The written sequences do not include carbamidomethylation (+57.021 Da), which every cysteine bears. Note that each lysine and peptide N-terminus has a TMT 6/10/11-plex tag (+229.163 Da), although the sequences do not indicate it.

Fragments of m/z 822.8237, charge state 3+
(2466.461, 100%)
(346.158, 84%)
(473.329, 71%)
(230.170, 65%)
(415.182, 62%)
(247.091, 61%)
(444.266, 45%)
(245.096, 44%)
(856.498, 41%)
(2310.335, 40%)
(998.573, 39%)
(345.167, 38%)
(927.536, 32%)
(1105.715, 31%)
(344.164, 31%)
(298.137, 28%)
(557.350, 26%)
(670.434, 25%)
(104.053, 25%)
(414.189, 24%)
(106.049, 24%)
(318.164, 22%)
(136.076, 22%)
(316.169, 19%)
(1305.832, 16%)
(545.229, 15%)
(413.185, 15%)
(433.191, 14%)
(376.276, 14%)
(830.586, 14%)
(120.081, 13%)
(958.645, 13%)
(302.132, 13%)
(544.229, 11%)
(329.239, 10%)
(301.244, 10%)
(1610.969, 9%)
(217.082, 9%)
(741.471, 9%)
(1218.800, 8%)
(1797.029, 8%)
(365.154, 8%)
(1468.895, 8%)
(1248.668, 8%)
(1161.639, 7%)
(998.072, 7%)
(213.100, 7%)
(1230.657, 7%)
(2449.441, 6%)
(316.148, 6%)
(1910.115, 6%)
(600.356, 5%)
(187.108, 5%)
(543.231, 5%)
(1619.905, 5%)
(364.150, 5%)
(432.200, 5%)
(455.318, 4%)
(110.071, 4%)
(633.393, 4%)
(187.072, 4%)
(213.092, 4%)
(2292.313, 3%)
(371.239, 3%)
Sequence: VDIIADAAYSIFQKPK - 99%
Mods: only the fixed ones | Chemical formula: C107[13C]12H191N22[15N]3O30 | Calculated monoisotopic mass: 2465.4502 Da | Error: -0.4 ppm | Source protein: Hydroxysteroid dehydrogenase-like protein 2 (HSDL2, Q6YN16) | Taxon: Homo sapiens | Residues whose order the peaks leave open: none
Interpreted peaks:
120.081  imm F
136.076  imm Y
230.170  tag ion
301.244  a1
329.239  b1
376.276  y1
444.266  b2
455.318  y2-H2O
473.329  y2
557.350  b3
633.393  int(FQK)
670.434  b4
741.471  b5
830.586  y3
856.498  b6
927.536  b7
958.645  y4
998.573  b8
1105.715  y5
1161.639  b9
1218.800  y6
1230.657  b10-H2O
1248.668  b10
1305.832  y7
1468.895  y8
1610.969  y10
1797.029  y12
1910.115  y13
2466.461  prec

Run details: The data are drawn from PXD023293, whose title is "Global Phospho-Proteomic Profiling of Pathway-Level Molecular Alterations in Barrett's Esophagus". Sample species: Homo sapiens. Sample details: material: esophageal biopsy; multiplexed: Barrett's esophagus, paired adjacent normal and non-Barrett's control biopsies. The digesting enzyme was trypsin. Measurements were performed with Q Exactive HF-X as the instrument. Fragment peaks have been charge-reduced to 1+ wherever their charge could be determined.